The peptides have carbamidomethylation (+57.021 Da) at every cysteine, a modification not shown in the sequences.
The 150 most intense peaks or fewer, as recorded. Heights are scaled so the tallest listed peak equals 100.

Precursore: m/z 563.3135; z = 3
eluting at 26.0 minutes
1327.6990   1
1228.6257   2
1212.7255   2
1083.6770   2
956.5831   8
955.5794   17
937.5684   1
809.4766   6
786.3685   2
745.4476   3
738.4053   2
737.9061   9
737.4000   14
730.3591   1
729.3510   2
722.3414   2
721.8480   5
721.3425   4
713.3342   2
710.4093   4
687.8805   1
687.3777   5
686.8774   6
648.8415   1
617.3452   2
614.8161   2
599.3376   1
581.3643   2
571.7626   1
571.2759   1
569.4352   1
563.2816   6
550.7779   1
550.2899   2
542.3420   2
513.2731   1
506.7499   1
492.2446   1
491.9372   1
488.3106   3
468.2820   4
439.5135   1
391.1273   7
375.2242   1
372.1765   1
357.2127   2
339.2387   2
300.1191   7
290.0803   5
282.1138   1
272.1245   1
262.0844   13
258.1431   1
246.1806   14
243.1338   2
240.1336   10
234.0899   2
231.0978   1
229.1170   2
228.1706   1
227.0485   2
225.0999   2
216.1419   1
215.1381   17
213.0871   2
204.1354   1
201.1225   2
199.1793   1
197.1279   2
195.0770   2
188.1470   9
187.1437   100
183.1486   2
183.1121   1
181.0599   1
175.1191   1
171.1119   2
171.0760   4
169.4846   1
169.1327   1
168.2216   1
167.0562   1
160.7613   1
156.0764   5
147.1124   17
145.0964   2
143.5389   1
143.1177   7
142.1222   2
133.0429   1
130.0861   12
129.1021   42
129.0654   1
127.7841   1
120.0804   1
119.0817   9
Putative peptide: TLTCEKPIKELEVK (very strong)
Modified residues: only the fixed ones
Calculated monoisotopic mass: 1686.9226 Da
Matched intensity: 76%
Bonds covered: 11 of 13
Protein match: Multimerin-1 (MMRN1, Q13201)
Order taken from the database: T1-L2, P7-I8
Fragment annotation: 147.11: y1; 246.18: y2; 375.22: y3; 488.31: y4; 617.35: y5; 745.45: y6; 955.58: y8; 1083.68: y9; 542.34: y9 2+; 1212.73: y10; 686.88: y11 2+; 737.40: y12 2+; 491.94: y12 3+; 215.14: b2; 129.10: y1-H2O; 130.09: y1-NH3; 228.17: y2-H2O; 357.21: y3-H2O; 599.34: y5-H2O; 937.57: y8-H2O; 197.13: b2-H2O; 648.84: b11-NH3 2+; 187.14: a2; 201.12: internal EV-CO; 229.12: internal EV; 234.09: internal TC-CO; 240.13: internal EK-H2O; 243.13: internal EL; 258.14: internal EK; 262.08: internal TC; 290.08: internal CE; 339.24: internal KPI; 372.18: internal ELE; 391.13: internal TCE; 468.28: internal EKPI; 581.36: internal PIKEL; 710.41: internal PIKELE; 133.04: imm. C(cam); 188.15: a2 M+1; 216.14: b2 M+1; 687.38: y11 2+ M+1; 687.88: y11 2+ M+2; 737.91: y12 2+ M+1; 738.41: y12 2+ M+2; 956.58: y8 M+1

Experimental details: The sample was prepared from Homo sapiens. The sample: clinical group: rheumatoid arthritis; material: CD14+ monocytes; treatment: tocilizumab; time: 4 months; method: LC-MS/MS Q Exactive. Note that fragmentation was by HCD.